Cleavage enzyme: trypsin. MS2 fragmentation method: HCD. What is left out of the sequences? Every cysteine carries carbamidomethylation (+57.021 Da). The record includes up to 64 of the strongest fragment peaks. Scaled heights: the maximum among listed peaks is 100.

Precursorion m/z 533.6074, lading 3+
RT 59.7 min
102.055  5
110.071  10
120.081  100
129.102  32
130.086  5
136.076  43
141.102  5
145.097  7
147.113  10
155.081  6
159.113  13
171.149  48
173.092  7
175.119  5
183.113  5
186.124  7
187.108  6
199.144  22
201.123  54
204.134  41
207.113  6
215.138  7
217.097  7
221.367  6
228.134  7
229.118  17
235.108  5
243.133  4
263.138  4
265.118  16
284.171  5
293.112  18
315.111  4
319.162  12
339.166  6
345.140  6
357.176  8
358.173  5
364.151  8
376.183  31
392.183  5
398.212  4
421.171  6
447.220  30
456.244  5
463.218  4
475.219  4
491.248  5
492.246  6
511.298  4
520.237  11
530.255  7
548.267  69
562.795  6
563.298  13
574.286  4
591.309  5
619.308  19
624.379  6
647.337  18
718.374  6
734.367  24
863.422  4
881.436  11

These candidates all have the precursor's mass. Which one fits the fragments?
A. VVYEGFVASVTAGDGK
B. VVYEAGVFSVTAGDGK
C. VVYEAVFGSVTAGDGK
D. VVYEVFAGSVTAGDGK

Option B.

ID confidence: almost certain, 99%
Ion assignments:
y(1) 147.113
y(2) 204.134
y(3) 319.162
y(4) 376.183
y(5) 447.220
y(6) 548.267
y(7) 647.337
y(8) 734.367
y(9) 881.436
b(2) 199.144
b(4) 491.248
b(6) 619.308
b(7) 718.374
y(1)-H2O 129.102
y(1)-NH3 130.086
y(2)-H2O 186.124
y(2)-NH3 187.108
y(4)-H2O 358.173
y(6)-H2O 530.255
y(9)-H2O 863.422
a(2) 171.149
a(6) 591.309
int(TA-CO) 145.097
int(TA-H2O) 155.081
int(TA) 173.092
int(VT-H2O) 183.113
int(VT) 201.123
int(FS-CO) 207.113
int(FS-H2O) 217.097
int(AGV) 228.134
int(FS) 235.108
int(VY) 263.138
int(YE-CO) 265.118
int(YE) 293.112
int(TAGD) 345.140
int(EAGV) 357.176
int(YEA) 364.151
int(VYE) 392.183
int(YEAG) 421.171
int(VYEA) 463.218
immonium E 102.055
immonium F 120.081
immonium Y 136.076